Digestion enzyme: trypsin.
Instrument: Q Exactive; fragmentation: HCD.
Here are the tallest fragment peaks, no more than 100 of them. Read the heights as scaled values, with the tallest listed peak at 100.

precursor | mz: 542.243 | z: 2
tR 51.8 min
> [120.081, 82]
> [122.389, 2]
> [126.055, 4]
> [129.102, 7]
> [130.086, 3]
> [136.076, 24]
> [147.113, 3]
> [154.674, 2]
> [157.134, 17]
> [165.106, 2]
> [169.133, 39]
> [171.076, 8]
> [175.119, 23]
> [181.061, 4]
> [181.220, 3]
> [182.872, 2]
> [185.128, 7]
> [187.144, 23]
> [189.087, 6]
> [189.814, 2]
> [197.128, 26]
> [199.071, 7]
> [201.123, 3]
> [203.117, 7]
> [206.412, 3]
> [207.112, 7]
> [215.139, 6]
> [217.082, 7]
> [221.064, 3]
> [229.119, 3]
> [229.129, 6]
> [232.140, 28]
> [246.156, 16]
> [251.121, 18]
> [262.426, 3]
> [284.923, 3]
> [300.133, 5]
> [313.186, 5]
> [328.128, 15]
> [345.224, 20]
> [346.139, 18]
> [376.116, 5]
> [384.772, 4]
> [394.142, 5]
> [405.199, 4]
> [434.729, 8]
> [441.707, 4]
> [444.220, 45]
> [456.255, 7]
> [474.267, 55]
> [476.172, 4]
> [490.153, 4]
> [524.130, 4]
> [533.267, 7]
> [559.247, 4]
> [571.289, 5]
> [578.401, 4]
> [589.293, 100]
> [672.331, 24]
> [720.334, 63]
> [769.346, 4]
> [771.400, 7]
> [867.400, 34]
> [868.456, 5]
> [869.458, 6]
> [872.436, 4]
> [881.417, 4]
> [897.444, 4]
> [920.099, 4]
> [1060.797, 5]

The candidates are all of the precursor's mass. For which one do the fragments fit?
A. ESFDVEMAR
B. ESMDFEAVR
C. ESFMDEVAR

ESFMDEVAR, listed as C. Matched b and y ions per candidate: 5 for A, 5 for B and 8 for C.

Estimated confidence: 0.99
Labelled peaks: y5 (589.293), imm. F (120.081), y6 (720.334), y4 (474.267), y7 (867.400), y1 (175.119), y3 (345.224), b3-H2O (346.139), y2 (246.156), b2 (217.082), y4-H2O (456.255), b2-H2O (199.071), y2-NH3 (229.129), a2 (189.087), y5-H2O (571.289), internal MDE (376.116), internal FMD (394.142), internal EV-CO (201.123), internal EV (229.119)